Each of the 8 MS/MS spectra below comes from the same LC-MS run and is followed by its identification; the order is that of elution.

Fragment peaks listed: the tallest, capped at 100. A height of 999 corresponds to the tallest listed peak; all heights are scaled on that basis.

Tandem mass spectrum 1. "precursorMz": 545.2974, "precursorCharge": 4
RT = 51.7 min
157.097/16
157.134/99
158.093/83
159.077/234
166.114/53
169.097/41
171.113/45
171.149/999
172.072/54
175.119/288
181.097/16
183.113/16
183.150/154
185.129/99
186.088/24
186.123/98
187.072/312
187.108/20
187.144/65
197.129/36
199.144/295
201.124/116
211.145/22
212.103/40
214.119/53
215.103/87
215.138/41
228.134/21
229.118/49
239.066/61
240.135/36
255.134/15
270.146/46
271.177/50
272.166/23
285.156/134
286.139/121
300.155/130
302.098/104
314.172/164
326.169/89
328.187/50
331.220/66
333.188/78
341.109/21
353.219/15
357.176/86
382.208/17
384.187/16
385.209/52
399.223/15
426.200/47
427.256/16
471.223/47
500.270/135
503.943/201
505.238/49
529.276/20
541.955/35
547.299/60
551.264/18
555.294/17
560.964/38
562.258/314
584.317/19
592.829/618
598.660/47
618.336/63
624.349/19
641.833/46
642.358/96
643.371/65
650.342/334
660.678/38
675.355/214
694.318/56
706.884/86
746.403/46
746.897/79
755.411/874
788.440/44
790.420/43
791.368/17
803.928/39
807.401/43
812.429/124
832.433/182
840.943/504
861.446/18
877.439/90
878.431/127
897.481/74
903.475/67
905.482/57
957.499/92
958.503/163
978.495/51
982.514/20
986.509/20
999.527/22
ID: VVDALGNPIDGKGPLNASERR (high)
PTMs: none
Calculated monoisotopic mass: 2177.1553 Da
Backbone bonds with an ion: 14 of 20
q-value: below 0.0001
From protein: ATP synthase subunit alpha (atpA, A1B8N8)
Protein's organism: Paracoccus denitrificans
Peak annotations: {"int(AL-CO)": 157.134, "y1-NH3": 158.093, "int(AS)": 159.077, "y2(2+)": 166.114, "int(LG)": 171.113, "a2": 171.149, "int(GN)": 172.072, "y1": 175.119, "int(PI-CO)": 183.150, "int(AL)": 185.129, "int(NA)": 186.088, "int(GK)": 186.123, "int(VD-CO)": 187.108, "b2": 199.144, "int(ID-CO)": 201.124, "int(PI)": 211.145, "int(NP)": 212.103, "int(VD)": 215.103, "int(LN)": 228.134, "int(ID)": 229.118, "int(LGN)": 285.156, "int(VDA)": 286.139, "int(DAL)": 300.155, "b3": 314.172, "int(PID)": 326.169, "y2": 331.220, "int(DALG)": 357.176, "int(LGNP)": 382.208, "b4": 385.209, "int(VDAL)": 399.223, "y9(2+)": 500.270, "y14(3+)": 503.943, "y15(3+)": 541.955, "y4": 547.299, "y16(3+)": 560.964, "y11-NH3(2+)": 584.317, "y11(2+)": 592.829, "y17(3+)": 598.660, "y5": 618.336, "y12-NH3(2+)": 641.833, "y12(2+)": 650.342, "y19(3+)": 660.678, "y13(2+)": 706.884, "y14-H2O(2+)": 746.403, "y14-NH3(2+)": 746.897, "y14(2+)": 755.411, "y15(2+)": 812.429, "y16-NH3(2+)": 832.433, "y16(2+)": 840.943, "y17(2+)": 897.481, "y9-NH3": 982.514, "y9": 999.527}
Probably mixed in: GEDLGASWVR/2 at m/z 545.27, with b2 187.072, b3 302.098, y6 675.355, y7 788.440, y8 903.475

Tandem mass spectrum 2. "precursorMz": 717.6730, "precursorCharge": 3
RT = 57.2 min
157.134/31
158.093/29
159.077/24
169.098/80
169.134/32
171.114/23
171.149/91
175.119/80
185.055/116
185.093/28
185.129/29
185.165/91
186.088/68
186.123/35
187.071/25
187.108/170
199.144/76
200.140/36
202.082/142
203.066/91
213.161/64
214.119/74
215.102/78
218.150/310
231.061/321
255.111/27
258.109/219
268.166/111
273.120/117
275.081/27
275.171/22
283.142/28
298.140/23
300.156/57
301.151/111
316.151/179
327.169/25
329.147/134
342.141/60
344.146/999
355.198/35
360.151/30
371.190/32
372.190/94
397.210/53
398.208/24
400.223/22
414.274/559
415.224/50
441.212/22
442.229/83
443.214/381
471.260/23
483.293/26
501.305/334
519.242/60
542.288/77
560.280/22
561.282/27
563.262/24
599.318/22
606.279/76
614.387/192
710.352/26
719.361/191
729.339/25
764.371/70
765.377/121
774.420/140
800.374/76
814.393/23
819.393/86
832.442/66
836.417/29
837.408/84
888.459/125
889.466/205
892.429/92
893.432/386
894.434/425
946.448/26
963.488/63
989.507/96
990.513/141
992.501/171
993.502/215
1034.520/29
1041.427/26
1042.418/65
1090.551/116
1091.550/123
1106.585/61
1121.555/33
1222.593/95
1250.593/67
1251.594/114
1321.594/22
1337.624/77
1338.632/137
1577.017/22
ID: DDIVVSNASC(+57.02)TTNC(+57.02)LSPVAK (high)
PTMs: carbamidomethylation on C10 and carbamidomethylation on C14
Calculated monoisotopic mass: 2149.9984 Da
Backbone bonds with an ion: 14 of 19
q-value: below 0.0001
From protein: Glyceraldehyde-3-phosphate dehydrogenase (Pden_4465, A1BAI5)
Protein's organism: Paracoccus denitrificans
Peak annotations: {"y2-H2O": 200.140, "a2": 203.066, "y2": 218.150, "b2": 231.061, "int(SNA-H2O)": 255.111, "int(PVA)": 268.166, "int(SNA)": 273.120, "int(VSN-H2O)": 283.142, "int(VSN)": 301.151, "a3": 316.151, "b3": 344.146, "int(SPVA)": 355.198, "int(SNAS)": 360.151, "int(VSNA)": 372.190, "y4": 414.274, "b4": 443.214, "y5-H2O": 483.293, "y5": 501.305, "b5": 542.288, "y6": 614.387, "y7": 774.420, "b8": 814.393, "y8": 888.459, "y9": 989.507, "y10": 1090.551, "y10+i": 1091.550, "y11": 1250.593, "y12": 1337.624}
Probably mixed in: AADALVGAGFGAAGER/2 at m/z 716.86, with y1 175.119, b3 258.109, b4 329.147, b5 442.229, y6 560.280, y8 764.371, y10 892.429

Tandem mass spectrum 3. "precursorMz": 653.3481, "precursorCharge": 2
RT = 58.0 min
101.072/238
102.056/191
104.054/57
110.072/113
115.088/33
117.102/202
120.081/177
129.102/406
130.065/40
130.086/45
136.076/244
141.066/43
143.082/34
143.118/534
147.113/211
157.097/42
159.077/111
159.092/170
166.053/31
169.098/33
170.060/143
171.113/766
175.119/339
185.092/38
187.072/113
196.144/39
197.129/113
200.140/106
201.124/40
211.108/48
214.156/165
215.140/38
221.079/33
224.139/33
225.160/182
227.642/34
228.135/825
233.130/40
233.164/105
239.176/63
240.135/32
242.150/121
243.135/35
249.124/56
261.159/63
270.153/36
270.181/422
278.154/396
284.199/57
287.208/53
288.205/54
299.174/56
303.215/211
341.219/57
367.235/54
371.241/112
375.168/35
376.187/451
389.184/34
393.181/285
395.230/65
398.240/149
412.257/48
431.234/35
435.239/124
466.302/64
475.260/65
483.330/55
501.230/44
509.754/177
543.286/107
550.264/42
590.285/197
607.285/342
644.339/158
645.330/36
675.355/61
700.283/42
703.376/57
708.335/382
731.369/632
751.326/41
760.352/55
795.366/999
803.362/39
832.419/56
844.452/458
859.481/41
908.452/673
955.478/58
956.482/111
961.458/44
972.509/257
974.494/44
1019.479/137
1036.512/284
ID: GLVQLSTGDM(+15.99)LR (high)
PTMs: oxidation on M10
Calculated monoisotopic mass: 1304.6758 Da
Backbone bonds with an ion: 10 of 11
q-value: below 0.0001
From protein: Adenylate kinase (adk, A1B049)
Protein's organism: Paracoccus denitrificans
Peak annotations: {"imm(Q)": 101.072, "imm(M)": 104.054, "a2": 143.118, "b2": 171.113, "y1": 175.119, "b3": 270.181, "y2": 288.205, "int(LVQ)": 341.219, "y3-CH4SO": 371.241, "y7-H2O(2+)": 389.184, "b4": 398.240, "y3": 435.239, "y9-H2O(2+)": 509.754, "y5-CH4SO": 543.286, "y4": 550.264, "y5": 607.285, "prec-H2O(2+)": 644.339, "y6": 708.335, "y7-CH4SO": 731.369, "y7": 795.366, "y8-CH4SO": 844.452, "y8": 908.452, "y9-CH4SO": 972.509, "y9-NH3": 1019.479, "y9": 1036.512}

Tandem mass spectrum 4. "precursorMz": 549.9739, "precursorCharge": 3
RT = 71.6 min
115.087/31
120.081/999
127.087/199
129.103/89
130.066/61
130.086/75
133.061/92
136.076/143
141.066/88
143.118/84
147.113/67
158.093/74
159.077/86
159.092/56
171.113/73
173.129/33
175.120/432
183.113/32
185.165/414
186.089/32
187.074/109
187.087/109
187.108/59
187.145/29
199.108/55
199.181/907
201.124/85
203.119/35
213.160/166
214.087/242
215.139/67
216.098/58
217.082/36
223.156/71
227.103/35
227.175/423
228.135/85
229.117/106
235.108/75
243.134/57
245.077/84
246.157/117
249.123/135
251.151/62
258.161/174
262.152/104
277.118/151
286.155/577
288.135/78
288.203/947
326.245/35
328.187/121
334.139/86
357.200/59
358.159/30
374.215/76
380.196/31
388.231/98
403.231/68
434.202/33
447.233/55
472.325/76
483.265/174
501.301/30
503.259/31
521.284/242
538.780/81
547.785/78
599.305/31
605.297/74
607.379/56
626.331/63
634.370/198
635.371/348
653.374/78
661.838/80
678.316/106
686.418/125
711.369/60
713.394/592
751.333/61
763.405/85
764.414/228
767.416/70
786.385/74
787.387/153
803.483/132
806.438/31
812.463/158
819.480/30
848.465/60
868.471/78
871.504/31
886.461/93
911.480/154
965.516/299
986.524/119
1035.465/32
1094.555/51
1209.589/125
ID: LIVLDEPTNHLDIR (high)
PTMs: none
Calculated monoisotopic mass: 1646.8992 Da
Backbone bonds with an ion: 11 of 13
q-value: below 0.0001
From protein: ABC transporter related protein (Pden_4828, A1BBJ5)
Protein's organism: Paracoccus denitrificans
Peak annotations: {"y1-NH3": 158.093, "y1": 175.120, "a2": 199.181, "b2": 227.175, "y2": 288.203, "b3": 326.245, "int(VLD)": 328.187, "int(LDE)": 358.159, "y3": 403.231, "y8(2+)": 483.265, "y9-H2O(2+)": 538.780, "y9(2+)": 547.785, "y10(2+)": 605.297, "y5-H2O": 635.371, "y5": 653.374, "y11(2+)": 661.838, "int(PTNHLD)": 678.316, "y12(2+)": 711.369, "y6": 767.416, "y7": 868.471, "y8": 965.516, "y9": 1094.555, "y10": 1209.589}

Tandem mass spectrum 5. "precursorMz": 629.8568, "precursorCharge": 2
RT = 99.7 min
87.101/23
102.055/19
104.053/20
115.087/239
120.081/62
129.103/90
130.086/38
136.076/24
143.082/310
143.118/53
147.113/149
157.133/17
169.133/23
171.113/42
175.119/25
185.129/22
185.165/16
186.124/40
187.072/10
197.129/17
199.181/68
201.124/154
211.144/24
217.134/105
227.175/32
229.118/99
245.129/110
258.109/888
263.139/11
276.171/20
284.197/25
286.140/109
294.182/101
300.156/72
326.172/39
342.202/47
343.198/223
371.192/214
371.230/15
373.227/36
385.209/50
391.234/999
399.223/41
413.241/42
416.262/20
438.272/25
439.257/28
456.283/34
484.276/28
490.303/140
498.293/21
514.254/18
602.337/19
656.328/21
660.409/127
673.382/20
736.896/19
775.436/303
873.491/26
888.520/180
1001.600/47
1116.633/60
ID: AADLIDGIVPFK (high)
PTMs: none
Calculated monoisotopic mass: 1257.6969 Da
Backbone bonds with an ion: 10 of 11
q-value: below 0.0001
From protein: RNA pyrophosphohydrolase (rppH, A1B502)
Protein's organism: Paracoccus denitrificans
Peak annotations: {"a2": 115.087, "imm(F)": 120.081, "y1-H2O": 129.103, "y1-NH3": 130.086, "b2": 143.082, "int(GI-CO)": 143.118, "y1": 147.113, "int(VP-CO)": 169.133, "int(GI)": 171.113, "int(AD)": 187.072, "int(VP)": 197.129, "int(LI-CO)": 199.181, "int(DL-CO)": 201.124, "int(PF-CO)": 217.134, "int(LI)": 227.175, "int(DL)": 229.118, "int(PF)": 245.129, "b3": 258.109, "y2-H2O": 276.171, "int(IDG)": 286.140, "y2": 294.182, "int(ADL)": 300.156, "int(DLI)": 342.202, "a4": 343.198, "b4": 371.192, "y3-H2O": 373.227, "int(DGIV)": 385.209, "y3": 391.234, "int(LIDG)": 399.223, "int(ADLI)": 413.241, "a5": 456.283, "b5": 484.276, "y4": 490.303, "b7": 656.328, "y6": 660.409, "y7": 775.436, "y8": 888.520, "y9": 1001.600, "y10": 1116.633}

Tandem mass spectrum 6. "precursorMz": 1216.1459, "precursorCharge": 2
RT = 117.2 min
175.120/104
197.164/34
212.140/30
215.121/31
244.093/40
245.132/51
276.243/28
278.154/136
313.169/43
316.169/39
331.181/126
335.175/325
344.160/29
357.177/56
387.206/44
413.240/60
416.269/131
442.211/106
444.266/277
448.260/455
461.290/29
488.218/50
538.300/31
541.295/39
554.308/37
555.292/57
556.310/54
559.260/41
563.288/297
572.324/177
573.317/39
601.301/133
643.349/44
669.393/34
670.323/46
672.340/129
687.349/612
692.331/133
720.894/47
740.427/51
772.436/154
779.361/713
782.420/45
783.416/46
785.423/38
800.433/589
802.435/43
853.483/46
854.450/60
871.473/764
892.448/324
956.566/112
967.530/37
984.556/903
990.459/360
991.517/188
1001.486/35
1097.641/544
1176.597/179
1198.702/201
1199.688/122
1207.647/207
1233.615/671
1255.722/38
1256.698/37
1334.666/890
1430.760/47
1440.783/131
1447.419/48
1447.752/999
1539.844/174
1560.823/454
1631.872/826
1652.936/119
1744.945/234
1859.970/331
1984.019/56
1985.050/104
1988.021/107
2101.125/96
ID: KAMLQDIAILTGGQVISEDLGMK (high)
PTMs: none
Calculated monoisotopic mass: 2430.2862 Da
Backbone bonds with an ion: 18 of 22
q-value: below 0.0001
From protein: Chaperonin GroEL (groEL1, A1B877)
Protein's organism: Paracoccus denitrificans
Peak annotations: {"int(QD)": 244.093, "int(ML)": 245.132, "y2": 278.154, "b3-H2O": 313.169, "int(AML)": 316.169, "b3": 331.181, "y3": 335.175, "int(LQD)": 357.177, "int(DIAI)": 413.240, "a4": 416.269, "b4": 444.266, "y4": 448.260, "int(MLQD)": 488.218, "b5-H2O": 554.308, "b5-NH3": 555.292, "y5": 563.288, "b5": 572.324, "b6-NH3": 670.323, "b6": 687.349, "y6": 692.331, "b14(2+)": 720.894, "a7": 772.436, "y7": 779.361, "b7-H2O": 782.420, "b7-NH3": 783.416, "b7": 800.433, "b8-NH3": 854.450, "b8": 871.473, "y8": 892.448, "a9": 956.566, "b9-NH3": 967.530, "b9": 984.556, "y9": 991.517, "b10": 1097.641, "y11": 1176.597, "b11": 1198.702, "prec-NH3(2+)": 1207.647, "y12": 1233.615, "b12": 1255.722, "y13": 1334.666, "b14": 1440.783, "y14": 1447.752, "b15": 1539.844, "y15": 1560.823, "y16": 1631.872, "b16": 1652.936, "y17": 1744.945, "y18": 1859.970, "y19": 1988.021, "y20": 2101.125}

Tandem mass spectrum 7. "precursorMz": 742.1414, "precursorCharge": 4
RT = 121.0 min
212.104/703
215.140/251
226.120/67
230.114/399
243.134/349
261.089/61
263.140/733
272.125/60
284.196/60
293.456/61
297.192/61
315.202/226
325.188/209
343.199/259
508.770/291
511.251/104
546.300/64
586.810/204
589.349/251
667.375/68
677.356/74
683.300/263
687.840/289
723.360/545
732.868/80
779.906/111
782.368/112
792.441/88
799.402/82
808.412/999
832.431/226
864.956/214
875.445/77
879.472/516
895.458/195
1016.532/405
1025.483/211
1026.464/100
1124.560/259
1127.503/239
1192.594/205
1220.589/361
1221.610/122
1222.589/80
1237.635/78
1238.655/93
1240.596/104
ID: GTALPAGVADGDVLLGLASDGVHSNGFSLVR (fairly high)
PTMs: none
Calculated monoisotopic mass: 2964.5305 Da
Backbone bonds with an ion: 14 of 30
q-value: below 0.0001
From protein: Phosphoribosylformylglycinamidine cyclo-ligase (purM, A1B8Z8)
Protein's organism: Paracoccus denitrificans
Peak annotations: {"b3-H2O": 212.104, "int(PAG)": 226.120, "b3": 230.114, "int(GDV)": 272.125, "int(LLG)": 284.196, "a4": 315.202, "b4-H2O": 325.188, "b4": 343.199, "y9(2+)": 508.770, "int(PAGVAD)": 511.251, "y11(2+)": 586.810, "b8": 667.375, "y13(2+)": 687.840, "y14(2+)": 723.360, "y15(2+)": 779.906, "y7": 792.441, "y16-H2O(2+)": 799.402, "y16(2+)": 808.412, "y17(2+)": 864.956, "y8": 879.472, "y9": 1016.532, "b12": 1025.483, "b13": 1124.560, "b14": 1237.635}

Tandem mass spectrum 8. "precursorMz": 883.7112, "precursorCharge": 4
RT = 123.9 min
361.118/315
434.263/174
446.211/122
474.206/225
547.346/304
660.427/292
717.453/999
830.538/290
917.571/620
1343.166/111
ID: MDNILSANYTDKPLHGVLSPYDGLSIGILSSLK (fairly high)
PTMs: none
Calculated monoisotopic mass: 3530.8331 Da
Backbone bonds with an ion: 8 of 32
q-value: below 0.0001
From protein: Multiple monosaccharide-binding protein (Pden_2745, A1B5N5)
Protein's organism: Paracoccus denitrificans
Peak annotations: {"b3": 361.118, "y4": 434.263, "a4": 446.211, "b4": 474.206, "y5": 547.346, "y6": 660.427, "y7": 717.453, "y8": 830.538, "y9": 917.571}

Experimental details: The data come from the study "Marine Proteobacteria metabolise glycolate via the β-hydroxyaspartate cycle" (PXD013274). The sample material stems from Paracoccus denitrificans PD1222. Conditions of this sample: strain: PD1222; material: cells; time: mid-exponential phase; extract: SDS lysate, tryptic peptides (SP3). Digested with trypsin. The instrument used was Q Exactive.